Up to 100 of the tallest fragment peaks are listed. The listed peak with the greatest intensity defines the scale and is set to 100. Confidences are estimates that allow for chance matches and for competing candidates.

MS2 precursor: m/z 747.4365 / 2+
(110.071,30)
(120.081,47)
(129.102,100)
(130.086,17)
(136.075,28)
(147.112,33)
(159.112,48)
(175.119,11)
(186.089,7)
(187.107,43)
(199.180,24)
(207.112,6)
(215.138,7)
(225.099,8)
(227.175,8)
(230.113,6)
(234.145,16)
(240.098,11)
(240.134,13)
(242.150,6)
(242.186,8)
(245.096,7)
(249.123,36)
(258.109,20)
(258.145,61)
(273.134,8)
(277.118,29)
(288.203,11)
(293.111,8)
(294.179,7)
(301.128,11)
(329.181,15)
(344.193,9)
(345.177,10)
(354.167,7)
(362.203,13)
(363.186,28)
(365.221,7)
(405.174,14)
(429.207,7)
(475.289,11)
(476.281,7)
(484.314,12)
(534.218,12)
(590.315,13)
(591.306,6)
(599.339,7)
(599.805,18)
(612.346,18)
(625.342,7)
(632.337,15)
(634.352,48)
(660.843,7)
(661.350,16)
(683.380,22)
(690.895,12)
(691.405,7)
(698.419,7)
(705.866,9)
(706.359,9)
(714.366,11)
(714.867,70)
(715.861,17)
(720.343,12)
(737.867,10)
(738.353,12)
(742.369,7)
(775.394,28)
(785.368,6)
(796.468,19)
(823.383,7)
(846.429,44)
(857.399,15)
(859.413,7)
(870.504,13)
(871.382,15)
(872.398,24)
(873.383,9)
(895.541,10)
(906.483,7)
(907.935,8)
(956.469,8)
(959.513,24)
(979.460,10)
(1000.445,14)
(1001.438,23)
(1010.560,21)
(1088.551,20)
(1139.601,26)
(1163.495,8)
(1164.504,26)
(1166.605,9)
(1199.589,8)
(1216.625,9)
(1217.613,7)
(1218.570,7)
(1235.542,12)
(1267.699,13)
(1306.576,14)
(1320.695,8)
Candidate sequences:
1. LLKEDVLAHIQSK [99%]
Molecular formula: C67H116N18O20; Precursor error: -1.9 ppm; Intensity explained: 30%; Bond coverage: 12 of 12; Protein: Dihydrolipoamide acetyltransferase component of pyruvate dehydrogenase complex (A0A7M7IP70); Neutral mass: 1492.858 Da
Fragment annotation:
  110.071 imm. H
  129.102 y1-H2O
  130.086 y1-NH3
  147.112 y1
  199.180 a2
  227.175 b2
  234.145 y2
  329.181 int. IQS
  344.193 y3-H2O
  345.177 y3-NH3
  362.203 y3
  475.289 y4
  484.314 b4
  599.339 b5
  612.346 y5
  625.342 y11-H2O 2+
  634.352 y11 2+
  683.380 y6
  690.895 y12 2+
  796.468 y7
  895.541 y8
  1010.560 y9
  1139.601 y10
  1267.699 y11
Probable second peptide in the scan: FEQELANANISEK/2 at m/z 746.87, with b2 277.118, y3 363.186, b3 405.174, b4 534.218, y5 590.315, y6 661.350, y7 775.394, y8 846.429, y9 959.513, y10 1088.551

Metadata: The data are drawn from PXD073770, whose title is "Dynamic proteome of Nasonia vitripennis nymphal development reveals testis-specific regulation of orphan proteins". Sample: Nasonia vitripennis. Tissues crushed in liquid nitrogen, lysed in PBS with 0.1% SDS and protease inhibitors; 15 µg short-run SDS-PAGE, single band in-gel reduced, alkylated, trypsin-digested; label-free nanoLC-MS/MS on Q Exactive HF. Protease: trypsin. MS instrument: Q Exactive HF.